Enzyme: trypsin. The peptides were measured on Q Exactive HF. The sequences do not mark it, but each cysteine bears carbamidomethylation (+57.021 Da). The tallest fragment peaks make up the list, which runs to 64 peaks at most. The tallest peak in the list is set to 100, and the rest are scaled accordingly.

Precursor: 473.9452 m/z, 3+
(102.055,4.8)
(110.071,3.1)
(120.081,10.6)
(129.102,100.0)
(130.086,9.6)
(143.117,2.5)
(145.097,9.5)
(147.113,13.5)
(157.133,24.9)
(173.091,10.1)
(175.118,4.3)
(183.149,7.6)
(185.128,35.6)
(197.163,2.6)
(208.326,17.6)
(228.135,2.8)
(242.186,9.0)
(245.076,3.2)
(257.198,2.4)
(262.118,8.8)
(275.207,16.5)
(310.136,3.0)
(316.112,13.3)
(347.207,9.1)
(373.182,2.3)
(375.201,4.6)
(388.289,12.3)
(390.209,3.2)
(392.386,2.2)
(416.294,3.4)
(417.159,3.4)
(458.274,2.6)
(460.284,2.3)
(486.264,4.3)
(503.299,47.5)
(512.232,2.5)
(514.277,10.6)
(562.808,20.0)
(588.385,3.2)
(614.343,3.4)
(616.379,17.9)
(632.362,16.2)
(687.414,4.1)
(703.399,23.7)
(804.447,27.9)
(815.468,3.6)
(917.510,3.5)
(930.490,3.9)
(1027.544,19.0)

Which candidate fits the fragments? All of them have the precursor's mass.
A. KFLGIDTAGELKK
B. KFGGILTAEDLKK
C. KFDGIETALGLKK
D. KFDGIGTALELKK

Result: B, KFGGILTAEDLKK. The b and y ions that match come to 3 for A, 10 for B, 3 for C and 3 for D.

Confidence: 99%
Fragment ions:
102.055 → imm E
120.081 → imm F
129.102 → y1-H2O
130.086 → y1-NH3
147.113 → y1
228.135 → internal GGI
257.198 → y2-H2O
262.118 → internal FGG
275.207 → y2
316.112 → internal AED
375.201 → internal FGGI
388.289 → y3
390.209 → b4
417.159 → internal TAED
503.299 → b5
588.385 → a6
616.379 → b6
632.362 → y5
703.399 → y6
804.447 → y7
917.510 → b9